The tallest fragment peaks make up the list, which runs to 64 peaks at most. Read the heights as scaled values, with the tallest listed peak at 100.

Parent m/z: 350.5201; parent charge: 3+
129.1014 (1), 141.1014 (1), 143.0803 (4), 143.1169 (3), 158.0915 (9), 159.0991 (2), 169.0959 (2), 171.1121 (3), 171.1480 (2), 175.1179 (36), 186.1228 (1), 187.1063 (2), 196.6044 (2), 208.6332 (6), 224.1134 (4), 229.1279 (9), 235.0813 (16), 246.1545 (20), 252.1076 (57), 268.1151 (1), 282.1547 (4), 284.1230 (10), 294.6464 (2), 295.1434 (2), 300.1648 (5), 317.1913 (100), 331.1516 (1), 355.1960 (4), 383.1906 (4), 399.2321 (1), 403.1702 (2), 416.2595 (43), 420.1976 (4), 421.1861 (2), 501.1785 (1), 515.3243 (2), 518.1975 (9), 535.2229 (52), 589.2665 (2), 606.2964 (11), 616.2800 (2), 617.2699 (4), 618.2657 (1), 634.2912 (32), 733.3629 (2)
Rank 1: NHPADVVAAR
P(correct): 0.99
Could also be: none
PTMs: none
Error: -2.8 ppm
Share of listed intensity explained: 94%
Bond coverage: 7 of 9
Protein: Probable endochitinase (cht-1, Q11174)
Position in protein: 27-36
Species: Caenorhabditis elegans
Observed mass: 1048.538 Da
Explained peaks:
129.1014 1 unknown
141.1014 1 internal PA-CO
143.0803 4 internal AA
143.1169 3 internal VA-CO
158.0915 9 y1-NH3
159.0991 2 y3++
169.0959 2 internal PA
171.1121 3 internal VA
171.1480 2 unknown
175.1179 36 y1
186.1228 1 unknown
187.1063 2 unknown
196.6044 2 unknown
208.6332 6 y4++
224.1134 4 a2
229.1279 9 y2-NH3
235.0813 16 b2-NH3
246.1545 20 y2
252.1076 57 b2
268.1151 1 b5++
282.1547 4 unknown
284.1230 10 internal PAD
294.6464 2 unknown
295.1434 2 unknown
300.1648 5 y3-NH3
317.1913 100 y3
331.1516 1 b3-H2O
355.1960 4 unknown
383.1906 4 internal PADV
399.2321 1 y4-NH3
403.1702 2 b4-NH3
416.2595 43 y4
420.1976 4 b4
421.1861 2 unknown
501.1785 1 unknown
515.3243 2 y5
518.1975 9 b5-NH3
535.2229 52 b5
589.2665 2 unknown
606.2964 11 a6
616.2800 2 b6-H2O
617.2699 4 b6-NH3
618.2657 1 unknown
634.2912 32 b6
733.3629 2 b7

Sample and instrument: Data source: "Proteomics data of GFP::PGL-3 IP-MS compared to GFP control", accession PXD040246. The origin of the sample is Caenorhabditis elegans. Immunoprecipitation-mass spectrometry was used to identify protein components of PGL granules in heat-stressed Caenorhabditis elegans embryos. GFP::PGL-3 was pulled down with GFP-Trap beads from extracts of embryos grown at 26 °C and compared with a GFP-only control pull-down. Conditions of this sample: material: embryos; treatment: heat stress (26 °C); extract: GFP-Trap immunoprecipitation. Protease used: trypsin. Run on Orbitrap Exploris 480, fragmented with HCD.